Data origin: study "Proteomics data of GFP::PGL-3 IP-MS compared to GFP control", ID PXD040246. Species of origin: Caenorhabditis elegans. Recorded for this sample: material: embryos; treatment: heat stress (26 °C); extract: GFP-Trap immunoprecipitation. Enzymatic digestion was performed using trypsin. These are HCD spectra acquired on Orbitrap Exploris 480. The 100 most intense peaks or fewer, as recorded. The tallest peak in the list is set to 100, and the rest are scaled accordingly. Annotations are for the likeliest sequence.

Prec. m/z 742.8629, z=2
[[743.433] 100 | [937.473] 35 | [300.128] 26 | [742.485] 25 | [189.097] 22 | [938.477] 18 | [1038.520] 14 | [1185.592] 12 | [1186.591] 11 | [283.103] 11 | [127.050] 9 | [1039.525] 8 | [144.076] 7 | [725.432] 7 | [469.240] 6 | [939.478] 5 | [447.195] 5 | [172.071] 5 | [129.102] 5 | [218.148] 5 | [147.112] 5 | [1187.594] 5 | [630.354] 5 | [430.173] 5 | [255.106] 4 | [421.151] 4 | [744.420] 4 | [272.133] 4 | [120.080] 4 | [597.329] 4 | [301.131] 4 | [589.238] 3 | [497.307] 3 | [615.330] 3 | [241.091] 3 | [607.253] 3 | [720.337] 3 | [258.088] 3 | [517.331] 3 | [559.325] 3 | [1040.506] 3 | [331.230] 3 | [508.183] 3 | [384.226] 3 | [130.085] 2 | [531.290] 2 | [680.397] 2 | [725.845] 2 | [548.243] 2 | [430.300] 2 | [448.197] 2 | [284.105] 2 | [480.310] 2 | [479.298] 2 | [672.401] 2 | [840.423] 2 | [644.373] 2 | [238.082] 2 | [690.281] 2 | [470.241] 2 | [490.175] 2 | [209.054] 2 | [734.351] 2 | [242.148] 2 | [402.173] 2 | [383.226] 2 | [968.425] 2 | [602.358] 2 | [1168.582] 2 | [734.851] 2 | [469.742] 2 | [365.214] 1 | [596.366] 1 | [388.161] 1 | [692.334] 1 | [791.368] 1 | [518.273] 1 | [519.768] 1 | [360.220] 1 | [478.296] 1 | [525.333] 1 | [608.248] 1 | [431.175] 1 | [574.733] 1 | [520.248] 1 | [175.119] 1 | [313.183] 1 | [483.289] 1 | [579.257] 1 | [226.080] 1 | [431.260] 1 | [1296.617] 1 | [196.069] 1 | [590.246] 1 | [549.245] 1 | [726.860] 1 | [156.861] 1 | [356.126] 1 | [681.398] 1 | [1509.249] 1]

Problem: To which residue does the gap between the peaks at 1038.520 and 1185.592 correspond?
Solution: It works out to 147.072, which fits phenylalanine (F) (residue mass 147.068).

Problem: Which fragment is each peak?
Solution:
imm(F) 120.080
y1-H2O 129.102
y1-NH3 130.085
a1 144.076
y1 147.112
b1 172.071
y2 218.148
internal-PC(cam) 258.088
a2 272.133
b2-NH3 283.103
b2-NH3 M+1 284.105
b2 300.128
b2 M+1 301.131
y3 331.230
internal-PC(cam)Y 421.151
b3-NH3 430.173
y4 430.300
b3-NH3 M+1 431.175
b3 447.195
b3 M+1 448.197
y8 2+ 469.240
y8 2+ M+1 469.742
y8 2+ M+2 470.241
internal-PC(cam)YS 508.183
y5 517.331
y9 2+ 519.768
a4 520.248
b4 548.243
b4 M+1 549.245
internal-PC(cam)YSV 607.253
y6 680.397
y6 M+1 681.398
internal-PC(cam)YSVL 720.337
precursor-NH3 2+ 734.351
precursor-NH3 2+ M+1 734.851
y7 840.423
y8 937.473
y8 M+1 938.477
y8 M+2 939.478
y9 1038.520
y9 M+1 1039.525
y10 1185.592
y10 M+1 1186.591
y10 M+2 1187.594
y11-NH3 1296.617

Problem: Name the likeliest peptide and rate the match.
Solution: (cam)-NQFTPC(cam)YSVLAK (85%)

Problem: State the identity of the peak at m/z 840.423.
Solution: The ion y7 accounts for m/z 840.423: the last 7 residues (CYSVLAK), charge 1+.